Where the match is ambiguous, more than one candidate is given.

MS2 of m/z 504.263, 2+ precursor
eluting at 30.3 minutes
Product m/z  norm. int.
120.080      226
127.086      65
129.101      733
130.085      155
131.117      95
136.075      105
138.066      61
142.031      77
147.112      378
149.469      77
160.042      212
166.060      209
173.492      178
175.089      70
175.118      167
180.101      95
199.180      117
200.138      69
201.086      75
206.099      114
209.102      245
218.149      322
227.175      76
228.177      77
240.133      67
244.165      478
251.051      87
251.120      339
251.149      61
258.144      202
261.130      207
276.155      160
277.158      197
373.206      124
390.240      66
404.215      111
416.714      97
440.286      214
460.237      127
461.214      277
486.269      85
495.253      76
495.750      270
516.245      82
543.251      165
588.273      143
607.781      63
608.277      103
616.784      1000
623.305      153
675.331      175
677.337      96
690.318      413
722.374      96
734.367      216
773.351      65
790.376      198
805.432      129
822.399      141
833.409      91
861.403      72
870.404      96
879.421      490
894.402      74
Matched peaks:
147.112: y1 +K
218.149: y2 +A
404.215: y4 +GE
675.331: y7 +GDV
822.399: y8 +F
879.421: y9 +G
790.376: b8
861.403: b9 +A
129.101: y1-H2O
130.085: y1-NH3
200.138: y2-H2O
773.351: b8-NH3
495.253: prec-H2O++
495.750: prec-NH3++
120.080: Imm-F
Putative IDs:
1. KGFGDVGEAK (0.99)
Mods: none
Molecular formula: C44H70N12O15
Explained intensity: 31%
Precursor neutral mass: 1006.511 Da
Specificity: one end was not made by the enzyme
Stretches of unproven order: G4-V6, G7-E8

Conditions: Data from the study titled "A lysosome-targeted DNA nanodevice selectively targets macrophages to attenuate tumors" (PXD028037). Organism of origin: Mus musculus. Proteins were proteolysed with trypsin. Fragmentation: HCD; instrument: Orbitrap Fusion Lumos.